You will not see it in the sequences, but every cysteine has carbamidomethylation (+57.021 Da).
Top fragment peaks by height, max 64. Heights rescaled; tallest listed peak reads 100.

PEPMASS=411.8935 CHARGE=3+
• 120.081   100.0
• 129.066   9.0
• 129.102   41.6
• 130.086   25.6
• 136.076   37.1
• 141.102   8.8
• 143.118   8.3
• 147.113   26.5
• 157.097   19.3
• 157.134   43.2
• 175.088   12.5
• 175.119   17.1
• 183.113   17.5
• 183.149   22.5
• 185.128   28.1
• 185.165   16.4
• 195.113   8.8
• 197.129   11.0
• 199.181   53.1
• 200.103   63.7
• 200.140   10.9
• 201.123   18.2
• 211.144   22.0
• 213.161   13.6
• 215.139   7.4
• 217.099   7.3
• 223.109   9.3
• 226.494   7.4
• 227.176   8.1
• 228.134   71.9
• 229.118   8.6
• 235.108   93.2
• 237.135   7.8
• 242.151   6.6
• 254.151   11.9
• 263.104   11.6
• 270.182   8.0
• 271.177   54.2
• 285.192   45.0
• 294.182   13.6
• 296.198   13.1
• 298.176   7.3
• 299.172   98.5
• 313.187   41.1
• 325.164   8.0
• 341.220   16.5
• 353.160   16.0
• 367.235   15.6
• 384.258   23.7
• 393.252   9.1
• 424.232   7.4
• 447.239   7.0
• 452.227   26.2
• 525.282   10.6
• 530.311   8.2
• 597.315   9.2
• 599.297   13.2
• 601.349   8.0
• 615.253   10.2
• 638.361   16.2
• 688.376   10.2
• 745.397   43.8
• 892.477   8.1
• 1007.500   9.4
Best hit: IIDFGSAHVFK 0.99
Modified residues: none
Monoisotopic mass: 1232.6554 Da
Share of listed intensity explained: 27%
Bond coverage: 9 of 10
Peak annotations:
120.08 Imm-F
199.18 a2
745.40 y7
129.10 y1-H2O
147.11 y1
130.09 y1-NH3
353.16 internal GSAH
294.18 y2
197.13 y3++
688.38 y6
1007.50 y9
393.25 y3
530.31 y4
227.18 b2
892.48 y8
601.35 y5

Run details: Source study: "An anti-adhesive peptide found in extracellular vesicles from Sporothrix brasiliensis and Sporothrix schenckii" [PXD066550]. This sample is of Sporothrix sp. origin. Extracellular vesicles were isolated from two sporotrichosis agents, Sporothrix brasiliensis and Sporothrix schenckii, grown on solid medium, and their protein cargo was characterised by label-free proteomics to find shared and species-specific components. Three biological replicates per species were run, mostly in technical duplicate. The protease here was trypsin. Which instrument and fragmentation? Orbitrap Exploris 480 and HCD.